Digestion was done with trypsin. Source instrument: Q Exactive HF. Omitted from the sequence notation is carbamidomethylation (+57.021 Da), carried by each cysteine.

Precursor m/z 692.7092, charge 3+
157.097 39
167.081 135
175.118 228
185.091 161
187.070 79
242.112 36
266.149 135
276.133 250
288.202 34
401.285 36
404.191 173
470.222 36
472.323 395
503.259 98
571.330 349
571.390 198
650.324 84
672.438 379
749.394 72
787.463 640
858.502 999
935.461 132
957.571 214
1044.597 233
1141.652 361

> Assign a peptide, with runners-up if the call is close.
FQQVFVGEPSVADTVAILR (secure)

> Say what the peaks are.
y1 = 175.118, y2 = 288.202, y3 = 401.285, y4 = 472.323, y5 = 571.390, y6 = 672.438, y7 = 787.463, y8 = 858.502, y9 = 957.571, y10 = 1044.597, y11 = 1141.652, y11^2 = 571.330, b2 = 276.133, b3 = 404.191, b4 = 503.259, b5 = 650.324, b6 = 749.394, b8 = 935.461, VG internal = 157.097, PS-H2O internal = 167.081, PS internal = 185.091, GE internal = 187.070, PSVAD internal = 470.222

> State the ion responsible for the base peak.
The m/z 858.502 peak is y8, meaning the last 8 residues (ADTVAILR), charge 1+.

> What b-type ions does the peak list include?
b2, b3, b4, b5, b6 and b8.